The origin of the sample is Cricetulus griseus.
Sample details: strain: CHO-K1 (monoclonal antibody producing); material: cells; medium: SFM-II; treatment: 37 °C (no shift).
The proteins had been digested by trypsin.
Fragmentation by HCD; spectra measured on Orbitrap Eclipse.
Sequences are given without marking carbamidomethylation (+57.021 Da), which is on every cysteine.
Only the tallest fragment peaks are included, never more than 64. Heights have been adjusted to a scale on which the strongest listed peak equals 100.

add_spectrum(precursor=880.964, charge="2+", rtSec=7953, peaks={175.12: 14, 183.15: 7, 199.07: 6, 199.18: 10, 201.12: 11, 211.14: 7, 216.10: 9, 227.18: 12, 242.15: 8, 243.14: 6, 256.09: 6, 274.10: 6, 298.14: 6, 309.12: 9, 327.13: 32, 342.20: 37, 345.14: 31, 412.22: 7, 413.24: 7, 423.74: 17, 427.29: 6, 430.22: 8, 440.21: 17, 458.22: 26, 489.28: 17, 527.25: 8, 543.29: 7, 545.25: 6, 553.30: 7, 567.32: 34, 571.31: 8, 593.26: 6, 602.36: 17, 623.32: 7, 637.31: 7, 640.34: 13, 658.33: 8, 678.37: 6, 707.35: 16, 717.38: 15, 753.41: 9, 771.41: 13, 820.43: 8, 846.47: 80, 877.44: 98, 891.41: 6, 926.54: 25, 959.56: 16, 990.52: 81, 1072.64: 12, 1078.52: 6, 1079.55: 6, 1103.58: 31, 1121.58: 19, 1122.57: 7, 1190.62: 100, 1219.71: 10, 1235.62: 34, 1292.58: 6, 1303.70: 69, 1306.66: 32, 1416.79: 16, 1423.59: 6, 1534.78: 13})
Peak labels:
m/z 175.12: y1
m/z 199.07: b2-H2O
m/z 201.12: internal LS
m/z 216.10: internal SQ
m/z 242.15: internal QI
m/z 327.13: b3-H2O
m/z 345.14: b3
m/z 427.29: internal ILSL
m/z 440.21: b4-H2O
m/z 458.22: b4
m/z 489.28: y5
m/z 543.29: y10-H2O^2
m/z 553.30: b5-H2O
m/z 571.31: b5
m/z 602.36: y6
m/z 640.34: b6-H2O
m/z 658.33: b6
m/z 717.38: y7
m/z 753.41: b7-H2O
m/z 990.52: y9
m/z 1103.58: y10
m/z 1190.62: y11
m/z 1303.70: y12
m/z 1416.79: y13
Rank 1: ESQILSLLCDIGSGIR 99%
Chemical formula: C74H129N21O26S; Explained intensity: 47%; Bonds covered: 9 of 15; Neutral mass: 1759.913 Da; Residues the ladder does not order: E1-Q3, L8-C9, G12-I15
Apparently also in the isolation window: ILDIANMLGLSNTVMR [z=2] - b2 227.18, b3 342.20, y6 707.35, b7 771.41, y7 820.43, y10 1121.58, y11 1235.62, y12 1306.66